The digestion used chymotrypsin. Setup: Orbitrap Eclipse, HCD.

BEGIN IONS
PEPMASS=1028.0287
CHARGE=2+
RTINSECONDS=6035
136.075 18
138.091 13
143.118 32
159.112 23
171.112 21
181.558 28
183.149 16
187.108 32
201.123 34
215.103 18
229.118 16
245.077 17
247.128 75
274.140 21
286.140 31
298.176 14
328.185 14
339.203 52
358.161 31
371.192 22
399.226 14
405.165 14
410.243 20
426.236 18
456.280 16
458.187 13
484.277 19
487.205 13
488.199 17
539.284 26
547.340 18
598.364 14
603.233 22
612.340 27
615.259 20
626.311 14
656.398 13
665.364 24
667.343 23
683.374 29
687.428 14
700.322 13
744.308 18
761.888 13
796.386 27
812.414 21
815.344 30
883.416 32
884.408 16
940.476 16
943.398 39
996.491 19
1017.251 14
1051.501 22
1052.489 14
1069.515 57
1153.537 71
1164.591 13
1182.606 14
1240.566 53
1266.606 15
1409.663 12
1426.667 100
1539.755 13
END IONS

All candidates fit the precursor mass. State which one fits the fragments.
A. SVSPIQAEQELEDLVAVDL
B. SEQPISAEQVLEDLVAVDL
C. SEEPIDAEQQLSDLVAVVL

Choose A, SVSPIQAEQELEDLVAVDL. The b and y ion matches total 13 for A, 5 for B and 1 for C.

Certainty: confident, 99%
Peaks accounted for: 159.112: a2, 187.108: b2, 229.118: y2-H2O, 247.128: y2, 274.140: b3, 286.140: AVD internal, 298.176: SPI internal, 328.185: y3-H2O, 339.203: PIQ internal, 358.161: LED internal, 371.192: b4, 399.226: y4-H2O, 410.243: PIQA internal, 426.236: SPIQ internal, 456.280: a5, 458.187: AEQE internal, 484.277: b5, 487.205: ELED internal, 539.284: PIQAE internal, 612.340: b6, 665.364: b7-H2O, 667.343: PIQAEQ internal, 683.374: b7, 812.414: b8, 940.476: b9, 1051.501: b10-H2O, 1052.489: b10-NH3, 1069.515: b10, 1164.591: b11-H2O, 1182.606: b11, 1426.667: b13, 1539.755: b14